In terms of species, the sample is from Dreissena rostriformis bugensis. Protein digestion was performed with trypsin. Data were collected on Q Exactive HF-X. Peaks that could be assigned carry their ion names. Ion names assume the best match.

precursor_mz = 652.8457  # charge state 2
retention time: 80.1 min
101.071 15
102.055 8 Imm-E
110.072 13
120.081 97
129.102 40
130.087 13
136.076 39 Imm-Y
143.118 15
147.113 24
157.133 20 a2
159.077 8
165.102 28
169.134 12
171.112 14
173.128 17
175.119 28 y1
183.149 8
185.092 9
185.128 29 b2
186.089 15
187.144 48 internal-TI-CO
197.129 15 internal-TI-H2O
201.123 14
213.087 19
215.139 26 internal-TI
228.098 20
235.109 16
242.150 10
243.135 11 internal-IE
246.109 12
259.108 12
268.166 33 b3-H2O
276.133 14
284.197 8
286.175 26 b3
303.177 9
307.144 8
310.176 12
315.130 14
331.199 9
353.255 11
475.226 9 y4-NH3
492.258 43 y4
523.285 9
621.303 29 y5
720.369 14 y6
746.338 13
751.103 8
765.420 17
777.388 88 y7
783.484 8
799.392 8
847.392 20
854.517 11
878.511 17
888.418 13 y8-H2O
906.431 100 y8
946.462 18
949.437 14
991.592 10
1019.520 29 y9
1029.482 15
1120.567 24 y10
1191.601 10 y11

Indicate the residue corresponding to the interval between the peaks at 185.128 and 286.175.
That is a gap of 101.047, so it matches threonine (T) (residue mass 101.048).

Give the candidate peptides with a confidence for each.
  LATIEGVEGPYR - confident

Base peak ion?
The ion at m/z 906.431 is y8, corresponding to the last 8 residues (EGVEGPYR), charge 1+.

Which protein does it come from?
Uncharacterized protein (DPMN_002014, A0A9D4RTF1, Dreissena polymorpha), residues 624 to 635.